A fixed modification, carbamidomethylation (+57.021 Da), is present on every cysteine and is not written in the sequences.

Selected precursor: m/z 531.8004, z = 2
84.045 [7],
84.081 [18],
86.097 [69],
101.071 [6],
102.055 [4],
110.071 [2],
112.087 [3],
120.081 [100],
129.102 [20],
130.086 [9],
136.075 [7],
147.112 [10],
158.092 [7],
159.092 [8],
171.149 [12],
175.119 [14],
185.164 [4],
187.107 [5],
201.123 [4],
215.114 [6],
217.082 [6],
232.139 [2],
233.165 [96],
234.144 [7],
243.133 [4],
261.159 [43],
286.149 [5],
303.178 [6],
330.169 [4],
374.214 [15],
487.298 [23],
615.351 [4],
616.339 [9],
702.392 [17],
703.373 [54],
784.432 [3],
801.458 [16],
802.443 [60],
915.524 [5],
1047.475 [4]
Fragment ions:
175.12  y1 +R
232.14  y2 +G
303.18  y3 +A
374.21  y4 +A
487.30  y5 +L
616.34  y6 +Q(+0.98)
703.37  y7 +S
802.44  y8 +V
915.52  y9 +L
261.16  b2 +FL
158.09  y1-NH3
215.11  y2-NH3
286.15  y3-NH3
784.43  y8-H2O
233.17  a2
187.11  int(VS)
217.08  int(SQ(+0.98))
243.13  int(Q(+0.98)L)
86.10  Imm-L/I
112.09  Imm-R-NH3
120.08  Imm-F
Best hit: FLVSQ(+0.98)LAAGR
ID confidence: 99%
Alternatives: none close
PTMs: deamidation on Q5 | Formula: C48H79N13O14 | Calculated mass: 1061.5869 Da | Error: -0.7 ppm | Matched intensity: 77% | Bond coverage: 9 of 9 | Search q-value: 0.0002

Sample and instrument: The sample was obtained from Dreissena polymorpha. Cleavage enzyme: trypsin. These spectra were measured on Q Exactive HF.